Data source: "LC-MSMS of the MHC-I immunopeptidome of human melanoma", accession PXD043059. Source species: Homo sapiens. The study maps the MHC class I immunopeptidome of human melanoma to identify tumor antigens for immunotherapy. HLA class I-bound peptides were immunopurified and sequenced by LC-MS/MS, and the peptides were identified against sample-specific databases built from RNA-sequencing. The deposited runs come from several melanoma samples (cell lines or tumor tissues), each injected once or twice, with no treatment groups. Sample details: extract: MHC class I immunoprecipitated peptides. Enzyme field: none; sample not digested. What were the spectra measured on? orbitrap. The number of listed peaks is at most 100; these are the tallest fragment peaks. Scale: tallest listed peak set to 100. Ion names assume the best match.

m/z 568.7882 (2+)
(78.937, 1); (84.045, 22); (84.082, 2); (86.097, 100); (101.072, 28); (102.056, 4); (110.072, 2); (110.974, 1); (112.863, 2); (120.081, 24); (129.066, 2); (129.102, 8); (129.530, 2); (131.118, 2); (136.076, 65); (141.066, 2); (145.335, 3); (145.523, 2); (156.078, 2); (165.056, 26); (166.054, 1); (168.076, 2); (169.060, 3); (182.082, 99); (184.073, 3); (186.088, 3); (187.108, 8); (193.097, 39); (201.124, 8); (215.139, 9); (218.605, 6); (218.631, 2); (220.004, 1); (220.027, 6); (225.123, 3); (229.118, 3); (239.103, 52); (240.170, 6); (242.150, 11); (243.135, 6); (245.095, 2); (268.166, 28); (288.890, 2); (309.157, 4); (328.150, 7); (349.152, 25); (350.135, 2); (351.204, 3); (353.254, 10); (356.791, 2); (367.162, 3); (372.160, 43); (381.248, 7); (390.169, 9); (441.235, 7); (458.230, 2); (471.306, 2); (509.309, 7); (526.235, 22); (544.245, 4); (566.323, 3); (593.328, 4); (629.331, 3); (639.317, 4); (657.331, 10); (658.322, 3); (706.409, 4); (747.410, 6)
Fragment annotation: 84.045 (imm(E-H2O)), 86.097 (imm(L/I)), 101.072 (imm(Q)), 102.056 (a1), 136.076 (imm(Y)), 182.082 (y1), 186.088 (int(QG)), 215.139 (a2), 225.123 (b2-H2O), 239.103 (y2), 242.150 (int(IQ)), 243.135 (b2), 245.095 (int(M(+15.99)P)), 268.166 (int(PGL)), 349.152 (y3-H2O), 350.135 (y3-NH3), 367.162 (y3), 372.160 (b3-H2O), 381.248 (int(PGLI)), 390.169 (b3), 509.309 (int(PGLIQ)), 526.235 (b5-H2O), 544.245 (b5), 593.328 (y5), 629.331 (a6), 639.317 (b6-H2O), 657.331 (b6), 747.410 (y7)
Peptide matches:
1. EIM(+15.99)PGLIQGY (confidence 0.99)
Formula: C51H81N11O16S
Calculated monoisotopic mass: 1135.5583 Da
Mass error: +3.1 ppm
Cleavages seen: 7 of 9
Protein's organism: Homo sapiens
Order not shown by the fragments: E1-I2, P4-G5